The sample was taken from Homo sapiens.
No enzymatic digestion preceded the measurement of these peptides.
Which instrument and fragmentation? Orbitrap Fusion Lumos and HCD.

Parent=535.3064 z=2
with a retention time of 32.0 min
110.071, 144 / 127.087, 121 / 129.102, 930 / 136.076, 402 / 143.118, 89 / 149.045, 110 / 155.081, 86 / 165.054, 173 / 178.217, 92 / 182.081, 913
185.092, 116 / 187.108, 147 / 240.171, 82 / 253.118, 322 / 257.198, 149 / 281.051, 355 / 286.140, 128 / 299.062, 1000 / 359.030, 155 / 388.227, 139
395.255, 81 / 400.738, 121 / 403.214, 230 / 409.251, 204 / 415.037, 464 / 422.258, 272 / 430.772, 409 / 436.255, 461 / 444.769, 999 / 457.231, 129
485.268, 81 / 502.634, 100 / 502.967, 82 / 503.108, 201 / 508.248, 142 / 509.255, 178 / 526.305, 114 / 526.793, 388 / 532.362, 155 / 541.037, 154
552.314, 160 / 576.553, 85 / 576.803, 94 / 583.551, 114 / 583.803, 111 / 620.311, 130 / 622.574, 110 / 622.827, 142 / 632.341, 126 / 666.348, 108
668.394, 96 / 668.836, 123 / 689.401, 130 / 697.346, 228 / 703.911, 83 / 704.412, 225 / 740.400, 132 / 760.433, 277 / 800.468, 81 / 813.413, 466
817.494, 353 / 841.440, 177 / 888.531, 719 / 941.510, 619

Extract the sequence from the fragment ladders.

The precursor ion (m/z 535.3064, charge 2+) has a neutral mass of 1068.598 Da.

We read the y series from the C-terminus, starting from water plus a proton (19.018):
y1 182.081: +163.063 = Y
y2 253.118: +71.037 = A
y? 666.348: +413.230 = an open gap
y? 813.413: +147.065 = F
y? 941.510: +128.097 = K
MH+ - last y ion: 128.10 = K

b ions read from the N-terminal end; the starting point is a proton (1.007):
b2 257.198: +256.191 = a gap consistent with K + K
b4 532.362: +275.164 = a gap that could be F + K
b6 704.412: +172.050 = a gap that could be D + G
b7 817.494: +113.082 = L/I
b8 888.531: +71.037 = A
MH+ - H2O - last b ion: 163.06 = Y

The complement of y 666.348 lies 128.10 from b 532.362: K

Result: KKFK<gap 172.050>LAY, incomplete where a mass is shown. I and L are not distinguished.

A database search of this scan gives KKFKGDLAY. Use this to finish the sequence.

172.050 = GD (calculated 172.048)
The peptide's calculated mass is 1068.597 Da.

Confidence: 0.99
Fragment annotation:
| m/z | ion |
|---|---|
| 136.08 | imm. Y |
| 182.08 | y1 |
| 240.17 | b2-NH3 |
| 253.12 | y2 |
| 257.20 | b2 |
| 286.14 | internal GDL |
| 400.74 | b7-NH3 2+ |
| 409.25 | b7 2+ |
| 436.26 | b8-NH3 2+ |
| 444.77 | b8 2+ |
| 526.31 | prec-H2O 2+ |
| 526.79 | prec-NH3 2+ |
| 532.36 | b4 |
| 666.35 | y6 |
| 704.41 | b6 |
| 800.47 | b7-NH3 |
| 813.41 | y7 |
| 817.49 | b7 |
| 888.53 | b8 |
| 941.51 | y8 |